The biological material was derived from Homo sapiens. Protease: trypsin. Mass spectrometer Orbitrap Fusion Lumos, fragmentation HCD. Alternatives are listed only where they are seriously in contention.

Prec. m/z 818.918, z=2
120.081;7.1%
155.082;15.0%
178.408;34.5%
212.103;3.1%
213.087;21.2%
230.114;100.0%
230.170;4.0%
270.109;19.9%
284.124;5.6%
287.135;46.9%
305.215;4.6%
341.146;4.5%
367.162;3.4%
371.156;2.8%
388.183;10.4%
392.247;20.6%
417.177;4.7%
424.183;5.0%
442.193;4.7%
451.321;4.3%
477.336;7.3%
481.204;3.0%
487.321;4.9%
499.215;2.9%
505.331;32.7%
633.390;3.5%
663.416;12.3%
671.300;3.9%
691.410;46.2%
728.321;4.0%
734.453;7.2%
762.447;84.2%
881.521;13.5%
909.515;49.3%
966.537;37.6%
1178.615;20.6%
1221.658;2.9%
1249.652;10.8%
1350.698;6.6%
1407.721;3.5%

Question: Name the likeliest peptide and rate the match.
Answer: (tmtpro)-SIWAFGPDATGPN (very strong)

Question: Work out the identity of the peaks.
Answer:
imm(F) 120.081
int(GP) 155.082
y2-H2O 212.103
y2-NH3 213.087
y2 230.114
y3-NH3 270.109
int(PDA) 284.124
y3 287.135
whole tag 305.215
int(GPDA) 341.146
y4-NH3 371.156
y4 388.183
b1 392.247
int(FGPD) 417.177
y5-NH3 442.193
a2 477.336
b2-H2O 487.321
b2 505.331
a3 663.416
y7 671.300
b3 691.410
y8 728.321
a4 734.453
b4 762.447
a5 881.521
b5 909.515
b6 966.537
b8 1178.615
a9 1221.658
b9 1249.652
b10 1350.698
b11 1407.721